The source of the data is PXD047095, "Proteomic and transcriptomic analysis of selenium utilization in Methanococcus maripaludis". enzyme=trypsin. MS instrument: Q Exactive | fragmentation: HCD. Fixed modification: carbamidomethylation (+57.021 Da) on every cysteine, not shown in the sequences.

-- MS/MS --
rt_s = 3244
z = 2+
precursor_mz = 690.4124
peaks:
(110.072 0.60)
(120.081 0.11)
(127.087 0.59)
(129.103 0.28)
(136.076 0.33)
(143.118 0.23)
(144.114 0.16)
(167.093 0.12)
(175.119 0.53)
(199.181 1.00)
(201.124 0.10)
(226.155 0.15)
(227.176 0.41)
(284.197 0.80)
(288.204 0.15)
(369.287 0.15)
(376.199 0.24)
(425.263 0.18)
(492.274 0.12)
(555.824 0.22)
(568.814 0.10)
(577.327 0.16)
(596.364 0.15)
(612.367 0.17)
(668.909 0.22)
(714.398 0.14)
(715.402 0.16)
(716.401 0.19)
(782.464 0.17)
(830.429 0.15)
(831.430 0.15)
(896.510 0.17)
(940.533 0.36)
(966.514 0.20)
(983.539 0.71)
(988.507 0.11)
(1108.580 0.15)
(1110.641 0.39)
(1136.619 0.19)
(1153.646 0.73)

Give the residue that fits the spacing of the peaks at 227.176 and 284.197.
The two peaks differ by 57.021; this matches glycine (G), residue mass 57.021.

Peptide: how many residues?
Peptide length = 12 residues.

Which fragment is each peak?
175.119 = y1; 288.204 = y2; 425.263 = y3; 596.364 = y4; 782.464 = y6; 896.510 = y7; 983.539 = y8; 492.274 = y8^2; 1153.646 = y10; 577.327 = y10^2; 227.176 = b2; 284.197 = b3; 966.514 = y8-17; 1136.619 = y10-17; 568.814 = y10-17^2; 199.181 = a2; 201.124 = int IS; 110.072 = Imm-H

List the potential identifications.
- IIGISNSVK[Carbamyl]HIR: high